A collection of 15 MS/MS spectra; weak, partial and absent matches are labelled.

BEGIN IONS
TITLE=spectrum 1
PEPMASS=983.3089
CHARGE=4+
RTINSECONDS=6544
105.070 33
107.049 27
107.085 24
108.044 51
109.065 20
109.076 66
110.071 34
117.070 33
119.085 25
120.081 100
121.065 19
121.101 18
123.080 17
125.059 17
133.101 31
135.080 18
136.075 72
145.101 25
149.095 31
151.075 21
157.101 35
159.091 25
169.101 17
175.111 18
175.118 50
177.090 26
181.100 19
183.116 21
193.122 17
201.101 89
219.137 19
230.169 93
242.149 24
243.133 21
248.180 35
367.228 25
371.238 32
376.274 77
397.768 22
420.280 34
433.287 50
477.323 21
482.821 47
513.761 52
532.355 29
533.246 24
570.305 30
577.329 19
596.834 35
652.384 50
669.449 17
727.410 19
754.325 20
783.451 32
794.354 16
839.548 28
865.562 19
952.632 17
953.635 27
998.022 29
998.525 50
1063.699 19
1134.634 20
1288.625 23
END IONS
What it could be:
1) [+229.1629]-QPILIAVVLQLSQQLSGINAVFYYSTSIFEK[+229.1629] picked at isotope +2: possible, 50%
Peaks accounted for: 120.08 (F immonium), 136.08 (Y immonium), 230.17 (whole tag), 376.27 (y1), 652.38 (y3), 865.56 (b6), 1063.70 (b8)

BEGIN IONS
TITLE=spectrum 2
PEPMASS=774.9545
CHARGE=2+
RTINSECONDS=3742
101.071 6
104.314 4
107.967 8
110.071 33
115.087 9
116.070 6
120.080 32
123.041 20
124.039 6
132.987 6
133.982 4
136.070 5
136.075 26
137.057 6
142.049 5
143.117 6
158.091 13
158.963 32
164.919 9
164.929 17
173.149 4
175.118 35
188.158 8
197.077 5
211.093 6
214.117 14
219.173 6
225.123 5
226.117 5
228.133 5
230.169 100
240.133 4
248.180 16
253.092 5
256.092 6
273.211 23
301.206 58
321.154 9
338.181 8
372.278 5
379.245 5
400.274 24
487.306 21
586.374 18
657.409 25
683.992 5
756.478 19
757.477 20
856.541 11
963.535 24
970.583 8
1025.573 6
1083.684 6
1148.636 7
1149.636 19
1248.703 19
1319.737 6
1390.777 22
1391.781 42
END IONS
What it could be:
1) [+229.1629]-AVSVAVVN[+0.9840]LQYR: possible, 45%
2) [+229.1629]-AVSVAVVNLQYR picked at isotope +1: unlikely, 20%
3) [+229.1629]-AVSVAVVNLQ[+0.9840]YR: unlikely, 10%
Peaks accounted for, taking the likeliest candidate: 101.07 (Q immonium), 136.08 (Y immonium), 158.09 (y1-NH3), 175.12 (y1), 230.17 (whole tag), 273.21 (a1), 301.21 (b1), 321.15 (y2-NH3), 338.18 (y2), 372.28 (a2), 400.27 (b2), 487.31 (b3), 586.37 (b4), 657.41 (b5), 756.48 (b6)

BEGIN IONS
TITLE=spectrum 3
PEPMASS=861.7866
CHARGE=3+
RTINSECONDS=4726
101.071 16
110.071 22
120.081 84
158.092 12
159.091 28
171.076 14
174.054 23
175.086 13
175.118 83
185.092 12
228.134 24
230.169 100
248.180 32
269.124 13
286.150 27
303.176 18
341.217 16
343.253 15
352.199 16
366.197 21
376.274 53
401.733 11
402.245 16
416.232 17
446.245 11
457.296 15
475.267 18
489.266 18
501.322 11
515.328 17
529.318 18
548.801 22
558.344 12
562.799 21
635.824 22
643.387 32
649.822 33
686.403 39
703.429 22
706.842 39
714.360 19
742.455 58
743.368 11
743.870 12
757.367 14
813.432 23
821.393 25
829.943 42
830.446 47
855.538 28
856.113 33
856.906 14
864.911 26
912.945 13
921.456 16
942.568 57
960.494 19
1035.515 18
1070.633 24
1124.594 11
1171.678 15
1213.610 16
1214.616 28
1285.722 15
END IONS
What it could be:
1) [+229.1629]-ADRE[+57.0215]VFFM[+15.9949]NTQSIVQLVQR: likely, 70%
Peaks accounted for: 101.07 (Q immonium), 120.08 (F immonium), 158.09 (y1-NH3), 175.12 (y1), 228.13 (int(VQ)), 230.17 (whole tag), 286.15 (y2-NH3), 303.18 (y2), 341.22 (int(IVQ)), 402.25 (y3), 416.23 (b2), 515.33 (y4), 643.39 (y5), 649.82 (b8++), 706.84 (b9++), 742.46 (y6), 757.37 (b10++), 821.39 (b11++), 855.54 (y7), 856.11 (precursor-NH3+++), 864.91 (b12++), 912.95 (b13-NH3++), 921.46 (b13++), 942.57 (y8), 1070.63 (y9), 1171.68 (y10), 1285.72 (y11)

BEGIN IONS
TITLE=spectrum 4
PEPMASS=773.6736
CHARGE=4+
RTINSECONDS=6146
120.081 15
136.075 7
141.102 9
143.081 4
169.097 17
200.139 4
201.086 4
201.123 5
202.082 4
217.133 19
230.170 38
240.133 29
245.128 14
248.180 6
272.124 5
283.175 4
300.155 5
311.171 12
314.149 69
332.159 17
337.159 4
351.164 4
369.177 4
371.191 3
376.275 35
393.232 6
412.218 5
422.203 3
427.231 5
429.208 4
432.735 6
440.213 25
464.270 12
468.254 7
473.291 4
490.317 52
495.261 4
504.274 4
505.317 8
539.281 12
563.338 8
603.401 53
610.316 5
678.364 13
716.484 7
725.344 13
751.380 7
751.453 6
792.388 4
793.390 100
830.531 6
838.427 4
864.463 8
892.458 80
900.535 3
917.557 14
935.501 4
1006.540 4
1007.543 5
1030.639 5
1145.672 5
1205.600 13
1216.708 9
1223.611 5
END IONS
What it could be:
1) [+229.1629]-YAVDDVPFSIPAAAEVADLSNIINK[+229.1629] picked at isotope +1: confident, 99%
Formula: C135[13C]8H226N30[15N]2O43; Protein: Ribosome biogenesis protein WDR12 (Wdr12, Q9JJA4); Order taken from the database: P7-S9, I10-V16
Peaks accounted for: 120.08 (F immonium), 136.08 (Y immonium), 141.10 (int(PA-CO)), 143.08 (int(AA)), 169.10 (int(PA)), 201.09 (int(AE)), 201.12 (int(SI)), 202.08 (int(SN)), 217.13 (int(PF-CO)), 230.17 (whole tag), 240.13 (int(PAA)), 245.13 (int(PF)), 272.12 (int(AAE)), 300.16 (int(AEV)), 311.17 (int(PAAA)), 314.15 (int(PFS-H2O)), 332.16 (int(PFS)), 371.19 (int(AAEV)), 376.28 (y1), 393.23 (b1), 440.21 (int(PAAAE)), 464.27 (b2), 473.29 (y2-NH3), 490.32 (y2), 539.28 (int(PAAAEV)), 563.34 (b3), 603.40 (y3), 678.36 (b4), 716.48 (y4), 793.39 (b5), 830.53 (y5), 864.46 (a6), 892.46 (b6), 900.54 (y6-NH3), 917.56 (y6), 1030.64 (y7), 1145.67 (y8), 1205.60 (b9-H2O), 1216.71 (y9), 1223.61 (b9)

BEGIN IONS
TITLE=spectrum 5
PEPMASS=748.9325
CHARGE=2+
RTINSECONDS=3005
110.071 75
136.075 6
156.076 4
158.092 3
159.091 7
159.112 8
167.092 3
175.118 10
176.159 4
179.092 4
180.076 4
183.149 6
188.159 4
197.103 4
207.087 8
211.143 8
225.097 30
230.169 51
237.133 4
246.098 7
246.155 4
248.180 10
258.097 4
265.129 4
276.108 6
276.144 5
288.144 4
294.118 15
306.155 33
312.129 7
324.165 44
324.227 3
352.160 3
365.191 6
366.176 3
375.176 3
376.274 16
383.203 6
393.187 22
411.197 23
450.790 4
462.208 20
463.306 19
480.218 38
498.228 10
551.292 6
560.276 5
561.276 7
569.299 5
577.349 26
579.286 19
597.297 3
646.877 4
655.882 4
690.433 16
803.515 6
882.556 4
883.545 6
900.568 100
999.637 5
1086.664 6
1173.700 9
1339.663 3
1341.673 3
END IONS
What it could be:
1) SVHSSVPLLNSK[+229.1629]: confident, 99%
Formula: C63[13C]4H114N17[15N]O20; Protein: Acetyl-CoA carboxylase 1 (Acaca, Q5SWU9); Order taken from the database: S1-V2
Peaks accounted for: 110.07 (H immonium), 159.11 (a2), 183.15 (int(PL-CO)), 197.10 (int(HS-CO)), 207.09 (int(HS-H2O)), 211.14 (int(PL)), 225.10 (int(HS)), 230.17 (whole tag), 237.13 (int(VH)), 294.12 (int(HSS-H2O)), 306.16 (b3-H2O), 312.13 (int(HSS)), 324.17 (b3), 324.23 (int(PLL)), 376.27 (y1), 383.20 (a4), 393.19 (b4-H2O), 411.20 (b4), 450.79 (y6++), 463.31 (y2), 480.22 (b5-H2O), 498.23 (b5), 569.30 (a6), 577.35 (y3), 579.29 (b6-H2O), 597.30 (b6), 646.88 (y10-H2O++), 655.88 (y10++), 690.43 (y4), 803.52 (y5), 882.56 (y6-H2O), 883.55 (y6-NH3), 900.57 (y6), 999.64 (y7), 1086.66 (y8), 1173.70 (y9)

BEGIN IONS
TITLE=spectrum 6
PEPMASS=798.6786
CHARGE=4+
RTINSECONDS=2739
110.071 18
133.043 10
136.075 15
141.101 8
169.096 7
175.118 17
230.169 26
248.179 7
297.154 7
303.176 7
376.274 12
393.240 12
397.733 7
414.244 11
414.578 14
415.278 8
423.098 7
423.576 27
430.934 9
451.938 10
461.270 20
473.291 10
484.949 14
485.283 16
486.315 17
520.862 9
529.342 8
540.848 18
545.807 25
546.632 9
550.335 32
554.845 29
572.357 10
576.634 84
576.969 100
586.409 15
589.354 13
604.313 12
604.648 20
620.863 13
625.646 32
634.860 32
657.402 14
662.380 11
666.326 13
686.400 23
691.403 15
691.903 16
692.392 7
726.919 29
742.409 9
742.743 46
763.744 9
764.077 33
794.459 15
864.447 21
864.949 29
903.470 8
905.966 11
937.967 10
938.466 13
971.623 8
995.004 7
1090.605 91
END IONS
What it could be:
1) [+229.1629]-K[+229.1629]IEAAHC[+57.0215]LAC[+57.0215]DM[+15.9949]LIPAQHQLLQR picked at isotope +1: confident, 99%
Formula: C132[13C]8H234N38[15N]2O38S3; Protein: A-kinase anchor protein 8 (Akap8, Q9DBR0); Order taken from the database: K1-E3, C10-D11, P15-Q17
Peaks accounted for: 110.07 (H immonium), 133.04 (C(cam) immonium), 141.10 (int(PA-CO)), 169.10 (int(PA)), 175.12 (y1), 230.17 (whole tag), 297.15 (int(PAQ)), 303.18 (y2), 397.73 (y6++), 415.28 (b3++), 423.10 (int(C[+57.0215]DM[+15.9949])), 423.58 (b7+++), 461.27 (b8+++), 484.95 (b9+++), 485.28 (b9+++ 13C), 486.32 (b5++), 529.34 (y4), 545.81 (y9++), 554.85 (b6++), 576.63 (b11+++), 576.97 (b11+++ 13C), 625.65 (b12+++), 634.86 (b7++), 657.40 (y5), 691.40 (b8++), 691.90 (b8++ 13C), 726.92 (b9++), 794.46 (y6), 864.45 (b11++), 864.95 (b11++ 13C), 937.97 (b12++), 938.47 (b12++ 13C), 971.62 (b5), 1090.61 (y9)

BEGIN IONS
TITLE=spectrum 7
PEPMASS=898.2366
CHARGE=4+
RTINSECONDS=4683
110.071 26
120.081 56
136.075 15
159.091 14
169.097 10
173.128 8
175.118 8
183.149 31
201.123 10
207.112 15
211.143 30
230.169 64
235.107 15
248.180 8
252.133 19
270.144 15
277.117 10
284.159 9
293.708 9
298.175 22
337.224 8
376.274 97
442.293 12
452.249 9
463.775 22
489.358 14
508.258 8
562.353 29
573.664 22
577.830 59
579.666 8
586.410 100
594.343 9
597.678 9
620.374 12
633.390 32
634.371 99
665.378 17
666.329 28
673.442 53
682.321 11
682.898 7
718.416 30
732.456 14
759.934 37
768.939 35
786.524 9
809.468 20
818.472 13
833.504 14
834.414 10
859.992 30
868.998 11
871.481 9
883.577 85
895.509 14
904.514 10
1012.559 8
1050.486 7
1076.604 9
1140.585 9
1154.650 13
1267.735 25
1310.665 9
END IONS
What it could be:
1) [+229.1629]-HK[+229.1629]SDVEIPATVTAFSFEDDSAPLSPLK[+229.1629] picked at isotope +1: confident, 99%
Formula: C154[13C]12H261N34[15N]3O50; Protein: Gamma-adducin (Add3, Q9QYB5); Order taken from the database: H1-D4, V5-E6, F14-A21
Peaks accounted for: 110.07 (H immonium), 120.08 (F immonium), 169.10 (int(PA)), 173.13 (int(TV-CO)), 183.15 (int(IP-CO)), 201.12 (int(TV)), 207.11 (int(FS-CO)), 211.14 (int(IP)), 230.17 (whole tag), 235.11 (int(FS)), 252.13 (int(PAT-H2O)), 270.14 (int(PAT)), 277.12 (int(FE)), 293.71 (y3++), 298.18 (int(PLS)), 337.22 (y4++), 376.27 (y1), 442.29 (y6++), 463.78 (b4++), 489.36 (y2), 577.83 (b6++), 579.67 (b12+++), 586.41 (y3), 634.37 (b7++), 673.44 (y4), 682.90 (b8++), 718.42 (b9++), 759.93 (b10-H2O++), 768.94 (b10++), 786.52 (y5), 809.47 (b11-H2O++), 818.47 (b11++), 859.99 (b12-H2O++), 869.00 (b12++), 883.58 (y6), 895.51 (b13-H2O++), 904.51 (b13++), 1012.56 (b15-H2O++), 1154.65 (b6), 1267.74 (b7)

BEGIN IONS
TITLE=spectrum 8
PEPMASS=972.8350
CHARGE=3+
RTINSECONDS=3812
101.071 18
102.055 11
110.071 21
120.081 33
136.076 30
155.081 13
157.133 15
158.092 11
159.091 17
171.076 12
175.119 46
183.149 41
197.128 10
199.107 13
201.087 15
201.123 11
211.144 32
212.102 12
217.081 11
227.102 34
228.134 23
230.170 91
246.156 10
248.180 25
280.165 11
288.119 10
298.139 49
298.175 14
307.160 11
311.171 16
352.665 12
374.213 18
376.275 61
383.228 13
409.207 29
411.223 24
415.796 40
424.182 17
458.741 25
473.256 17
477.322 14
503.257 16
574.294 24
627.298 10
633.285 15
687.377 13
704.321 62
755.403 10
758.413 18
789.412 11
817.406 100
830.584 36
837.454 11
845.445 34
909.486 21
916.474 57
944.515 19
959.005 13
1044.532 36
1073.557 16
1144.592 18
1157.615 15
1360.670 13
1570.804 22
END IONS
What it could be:
1) [+229.1629]-QDC[+57.0215]ALVQLSTPLSEAEVSALAEQAR picked at isotope +1: confident, 99%
Formula: C120[13C]4H208N33[15N]O44S; Protein: Protein mono-ADP-ribosyltransferase PARP10 (Parp10, Q8CIE4); Order taken from the database: Q1-D2, S9-T10, P11-L12, S13-E14
Peaks accounted for: 101.07 (Q immonium), 102.06 (E immonium), 158.09 (y1-NH3), 175.12 (y1), 230.17 (whole tag), 246.16 (y2), 280.17 (int(PLS-H2O)), 288.12 (int(SEA)), 298.18 (int(PLS)), 374.21 (y3), 473.26 (b2), 503.26 (y4), 574.29 (y5), 627.30 (int(PLSEAE)), 633.29 (b3), 687.38 (y6), 704.32 (b4), 758.41 (y7), 789.41 (a5), 817.41 (b5), 845.45 (y8), 916.47 (b6), 944.52 (y9), 1044.53 (b7), 1073.56 (y10), 1144.59 (y11), 1157.62 (b8), 1360.67 (y13), 1570.80 (y15)

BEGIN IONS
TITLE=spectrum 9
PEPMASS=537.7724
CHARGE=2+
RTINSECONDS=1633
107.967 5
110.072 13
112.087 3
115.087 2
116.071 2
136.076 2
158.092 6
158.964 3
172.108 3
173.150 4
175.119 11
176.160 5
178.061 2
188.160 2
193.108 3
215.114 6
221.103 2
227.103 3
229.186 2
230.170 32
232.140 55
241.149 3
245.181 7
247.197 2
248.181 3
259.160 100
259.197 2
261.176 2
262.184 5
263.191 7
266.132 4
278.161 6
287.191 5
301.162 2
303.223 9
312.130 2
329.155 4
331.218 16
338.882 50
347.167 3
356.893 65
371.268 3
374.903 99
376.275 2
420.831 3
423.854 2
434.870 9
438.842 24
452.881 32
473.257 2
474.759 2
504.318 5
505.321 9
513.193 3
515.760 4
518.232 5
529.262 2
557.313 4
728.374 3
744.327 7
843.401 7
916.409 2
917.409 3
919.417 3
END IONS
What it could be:
1) [+229.1629]-TPEGNN[+0.9840]GR: confident, 99%
Formula: C40[13C]4H72N13[15N]O17; Protein: Centrosomal protein of 170 kDa (Cep170, Q6A065); Order taken from the database: P2-E3, G4-N5
Peaks accounted for: 112.09 (R-NH3 immonium), 158.09 (y1-NH3), 175.12 (y1), 215.11 (y2-NH3), 230.17 (whole tag), 232.14 (y2), 303.22 (a1), 329.16 (y3-H2O), 331.22 (b1), 347.17 (y3), 518.23 (y5), 529.26 (precursor-NH3++), 557.31 (b3), 728.37 (b5), 744.33 (y7), 843.40 (b6)

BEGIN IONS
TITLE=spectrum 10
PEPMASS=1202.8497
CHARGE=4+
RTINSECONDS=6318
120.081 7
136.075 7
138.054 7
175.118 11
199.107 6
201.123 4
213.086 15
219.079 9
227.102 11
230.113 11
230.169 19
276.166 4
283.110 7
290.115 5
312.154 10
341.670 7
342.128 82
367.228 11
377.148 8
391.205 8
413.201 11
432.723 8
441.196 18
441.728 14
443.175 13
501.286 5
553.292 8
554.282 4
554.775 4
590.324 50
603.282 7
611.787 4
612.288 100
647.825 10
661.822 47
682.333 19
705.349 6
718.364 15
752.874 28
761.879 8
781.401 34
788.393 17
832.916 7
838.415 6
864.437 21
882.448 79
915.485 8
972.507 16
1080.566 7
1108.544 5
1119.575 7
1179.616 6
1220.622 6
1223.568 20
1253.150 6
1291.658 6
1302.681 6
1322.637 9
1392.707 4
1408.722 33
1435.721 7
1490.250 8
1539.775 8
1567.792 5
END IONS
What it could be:
1) [+229.1629]-HGEEVTPEDVLSAAM[+15.9949]YPDVFAQFK[+229.1629]DFTSTFGPLDSLNTR picked at isotope +2: probable, 95%
Formula: C210[13C]8H327N49[15N]2O69S; Protein: Pyruvate carboxylase (Pcx, Q3UFS6); Order taken from the database: G2-E3, P7-E8, M15-S28, P32-L33, S35-N37
Peaks accounted for: 120.08 (F immonium), 136.08 (Y immonium), 175.12 (y1), 199.11 (int(TP)), 201.12 (int(VT)), 213.09 (int(PD)), 219.08 (int(AM[+15.9949])), 227.10 (int(PE)), 230.11 (int(SAA)), 230.17 (whole tag), 276.17 (y2), 290.12 (int(AAM[+15.9949])), 312.15 (int(PDV)), 341.67 (b4++), 342.13 (int(PED)), 367.23 (b1), 377.15 (int(SAAM[+15.9949])), 391.21 (b5++), 413.20 (int(PLDS)), 432.72 (b6-H2O++), 441.20 (int(PEDV)), 441.73 (b6++), 443.18 (int(TPED)), 553.29 (b3), 554.28 (int(PEDVL)), 554.78 (b8++), 590.32 (y5), 603.28 (b9-H2O++), 612.29 (b9++), 661.82 (b10++), 682.33 (b4), 705.35 (y6), 718.36 (b11++), 752.87 (b12-H2O++), 761.88 (b12++), 781.40 (b5), 788.39 (b13-H2O++), 832.92 (b14++), 864.44 (b6-H2O), 882.45 (b6), 915.49 (y8), 972.51 (y9), 1108.54 (b8), 1119.58 (y10), 1220.62 (y11), 1223.57 (b9), 1322.64 (b10), 1435.72 (b11)

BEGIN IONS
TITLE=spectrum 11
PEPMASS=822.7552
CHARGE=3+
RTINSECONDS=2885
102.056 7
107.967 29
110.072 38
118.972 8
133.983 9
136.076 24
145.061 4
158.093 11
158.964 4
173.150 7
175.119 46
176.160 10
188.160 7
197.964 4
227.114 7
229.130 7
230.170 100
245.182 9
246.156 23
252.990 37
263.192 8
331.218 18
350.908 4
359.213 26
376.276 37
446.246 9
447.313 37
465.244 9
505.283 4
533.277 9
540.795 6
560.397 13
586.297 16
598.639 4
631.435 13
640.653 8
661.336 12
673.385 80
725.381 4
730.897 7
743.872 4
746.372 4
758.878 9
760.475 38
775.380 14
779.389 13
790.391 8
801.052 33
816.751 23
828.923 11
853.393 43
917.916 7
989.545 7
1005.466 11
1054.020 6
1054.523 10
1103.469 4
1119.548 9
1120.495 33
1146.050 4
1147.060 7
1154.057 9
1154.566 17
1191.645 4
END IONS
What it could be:
1) [+229.1629]-ESSQNTEDSRLNDEAIAK[+229.1629] picked at isotope +1: confident, 99%
Formula: C95[13C]8H171N27[15N]2O40; Protein: Replication factor C subunit 1 (Rfc1, P35601); Order taken from the database: T6-E7, S9-L11, N12-D13
Peaks accounted for: 102.06 (E immonium), 230.17 (whole tag), 331.22 (a1), 359.21 (b1), 376.28 (y1), 446.25 (b2), 447.31 (y2), 505.28 (a3), 533.28 (b3), 560.40 (y3), 631.44 (y4), 661.34 (b4), 673.39 (y10++), 730.90 (y11++), 760.48 (y5), 775.38 (b5), 816.75 (precursor-NH3+++), 853.39 (b13++), 917.92 (b14++), 989.55 (y7), 1005.47 (b7), 1054.02 (y17++), 1054.52 (y17++ 13C), 1103.47 (b8-NH3), 1120.50 (b8)

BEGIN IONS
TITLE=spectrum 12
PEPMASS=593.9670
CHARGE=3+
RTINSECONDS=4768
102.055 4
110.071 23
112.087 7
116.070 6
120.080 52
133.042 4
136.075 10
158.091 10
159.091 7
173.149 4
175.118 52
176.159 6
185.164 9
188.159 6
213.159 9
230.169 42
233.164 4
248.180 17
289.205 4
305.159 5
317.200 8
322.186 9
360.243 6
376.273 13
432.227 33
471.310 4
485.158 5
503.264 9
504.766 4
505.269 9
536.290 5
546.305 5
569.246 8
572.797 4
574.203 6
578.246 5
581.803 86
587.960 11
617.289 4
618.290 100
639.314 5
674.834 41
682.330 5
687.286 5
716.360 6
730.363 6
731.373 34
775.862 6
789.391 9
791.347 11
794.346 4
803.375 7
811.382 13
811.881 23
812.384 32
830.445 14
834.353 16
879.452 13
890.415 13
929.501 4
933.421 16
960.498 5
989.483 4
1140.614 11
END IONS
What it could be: not identified

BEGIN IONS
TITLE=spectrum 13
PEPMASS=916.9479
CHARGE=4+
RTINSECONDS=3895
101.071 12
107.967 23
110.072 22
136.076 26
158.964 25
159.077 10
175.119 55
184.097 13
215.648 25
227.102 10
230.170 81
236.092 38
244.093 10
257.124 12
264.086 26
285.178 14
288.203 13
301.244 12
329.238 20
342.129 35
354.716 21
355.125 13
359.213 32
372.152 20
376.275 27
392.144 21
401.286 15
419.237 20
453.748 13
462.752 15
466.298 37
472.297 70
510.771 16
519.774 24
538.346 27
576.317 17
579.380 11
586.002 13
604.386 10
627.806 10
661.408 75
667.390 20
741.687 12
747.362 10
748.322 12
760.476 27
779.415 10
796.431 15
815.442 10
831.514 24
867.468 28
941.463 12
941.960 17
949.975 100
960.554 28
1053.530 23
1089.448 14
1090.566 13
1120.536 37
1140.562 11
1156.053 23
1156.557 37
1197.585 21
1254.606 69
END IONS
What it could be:
1) [+229.1629]-VHLEESNLSYREPDPEDAVGGSGEAEEHLIR picked at isotope +1: confident, 99%
Formula: C153[13C]4H244N43[15N]O57; Protein: Lymphocyte-specific protein 1 (Lsp1, P19973); Order taken from the database: S9-R11, E12-D14, P15-D17, G23-E24
Peaks accounted for: 110.07 (H immonium), 136.08 (Y immonium), 175.12 (y1), 227.10 (int(EP)), 230.17 (whole tag), 288.20 (y2), 301.24 (a1), 329.24 (b1), 342.13 (int(EPD)), 354.72 (b4++), 401.29 (y3), 419.24 (b5++), 453.75 (b6-H2O++), 462.75 (b6++), 466.30 (b2), 510.77 (b7-H2O++), 519.77 (b7++), 538.35 (y4), 576.32 (b8++), 579.38 (b3), 627.81 (y12++), 667.39 (y5), 747.36 (b17+++), 779.42 (b11++), 796.43 (y6), 867.47 (y7), 941.46 (b14-NH3++), 941.96 (b14-NH3++ 13C), 949.98 (b14++), 1053.53 (y9), 1120.54 (b17++), 1140.56 (y10), 1156.05 (b18++), 1156.56 (b18++ 13C), 1197.59 (y11), 1254.61 (y12)

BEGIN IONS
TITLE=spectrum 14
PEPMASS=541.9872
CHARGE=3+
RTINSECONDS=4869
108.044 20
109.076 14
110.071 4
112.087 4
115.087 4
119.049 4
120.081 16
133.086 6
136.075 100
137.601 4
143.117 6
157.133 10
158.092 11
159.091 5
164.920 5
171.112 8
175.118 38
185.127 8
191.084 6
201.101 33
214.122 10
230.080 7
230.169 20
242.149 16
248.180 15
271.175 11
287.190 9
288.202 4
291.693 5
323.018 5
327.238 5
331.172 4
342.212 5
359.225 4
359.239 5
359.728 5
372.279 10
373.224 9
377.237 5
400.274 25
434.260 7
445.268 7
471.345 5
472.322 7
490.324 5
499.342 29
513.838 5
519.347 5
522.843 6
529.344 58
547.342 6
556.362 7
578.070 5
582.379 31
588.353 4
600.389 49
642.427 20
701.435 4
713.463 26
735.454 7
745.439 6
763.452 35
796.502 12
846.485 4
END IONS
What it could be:
1) [+229.1629]-GLVTYM[+15.9949]ALGLALR picked at isotope +1: confident, 99%
Formula: C71[13C]4H128N17[15N]O19S; Protein: CCR4-NOT transcription complex subunit 1 (Cnot1, Q6ZQ08); Order taken from the database: none
Peaks accounted for: 112.09 (R-NH3 immonium), 136.08 (Y immonium), 143.12 (int(LG-CO)), 157.13 (int(AL-CO)), 158.09 (y1-NH3), 171.11 (int(LG)), 175.12 (y1), 185.13 (int(AL)), 230.17 (whole tag), 242.15 (int(ALG)), 271.18 (y2-NH3), 287.19 (b1), 288.20 (y2), 342.21 (y3-NH3), 359.24 (y3), 372.28 (a2), 400.27 (b2), 471.35 (a3), 472.32 (y4), 499.34 (b3), 529.34 (y5), 582.38 (b4-H2O), 600.39 (b4), 642.43 (y6), 713.46 (y7), 735.45 (a5), 745.44 (b5-H2O), 763.45 (b5), 796.50 (y8-CH4SO), 846.49 (b6-CH4SO)

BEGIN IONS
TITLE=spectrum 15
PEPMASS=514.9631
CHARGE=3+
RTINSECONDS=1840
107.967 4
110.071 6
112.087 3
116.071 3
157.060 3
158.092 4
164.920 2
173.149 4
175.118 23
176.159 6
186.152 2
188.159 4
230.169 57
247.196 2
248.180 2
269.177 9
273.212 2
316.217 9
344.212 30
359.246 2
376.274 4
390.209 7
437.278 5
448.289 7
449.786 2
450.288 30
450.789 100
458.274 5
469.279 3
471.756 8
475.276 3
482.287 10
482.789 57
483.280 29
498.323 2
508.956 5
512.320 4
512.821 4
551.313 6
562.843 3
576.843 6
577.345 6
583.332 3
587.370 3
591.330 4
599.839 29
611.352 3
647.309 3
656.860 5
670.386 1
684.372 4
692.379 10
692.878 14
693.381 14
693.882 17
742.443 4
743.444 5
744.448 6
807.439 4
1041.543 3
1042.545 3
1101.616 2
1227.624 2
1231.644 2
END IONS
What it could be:
1) [+229.1629]-NPPK[+229.1629]QESQR picked at isotope +1: confident, 99%
Formula: C60[13C]8H114N18[15N]2O20; Protein: Transcriptional repressor NF-X1 (Nfx1, B1AY10); Order taken from the database: P3-K4, S7-Q8
Peaks accounted for: 112.09 (R-NH3 immonium), 158.09 (y1-NH3), 175.12 (y1), 230.17 (whole tag), 316.22 (a1), 344.21 (b1), 390.21 (y3), 448.29 (b4++), 508.96 (precursor-NH3+++), 512.32 (b5++), 512.82 (b5++ 13C), 551.31 (y7++), 576.84 (b6++), 577.35 (b6++ 13C), 591.33 (y8-NH3++), 599.84 (y8++), 611.35 (b7-H2O++), 647.31 (y5), 1101.62 (y7)

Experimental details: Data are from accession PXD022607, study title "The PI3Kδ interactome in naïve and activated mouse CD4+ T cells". The biological material was derived from Mus musculus. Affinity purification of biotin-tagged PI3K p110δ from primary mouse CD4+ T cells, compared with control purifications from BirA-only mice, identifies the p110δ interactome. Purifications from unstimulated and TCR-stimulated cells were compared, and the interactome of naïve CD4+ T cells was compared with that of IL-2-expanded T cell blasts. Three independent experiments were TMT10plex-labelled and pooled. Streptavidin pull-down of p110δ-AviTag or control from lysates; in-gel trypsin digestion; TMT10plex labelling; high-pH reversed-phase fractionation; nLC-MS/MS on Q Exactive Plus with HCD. Recorded for this sample: material: CD4+ T cell blasts; extract: streptavidin affinity purification; mixed: p110δ-AviTag vs control pull-down, unstimulated vs TCR-stimulated. The proteins were cleaved with trypsin. Fragmentation by HCD; spectra measured on Q Exactive Plus.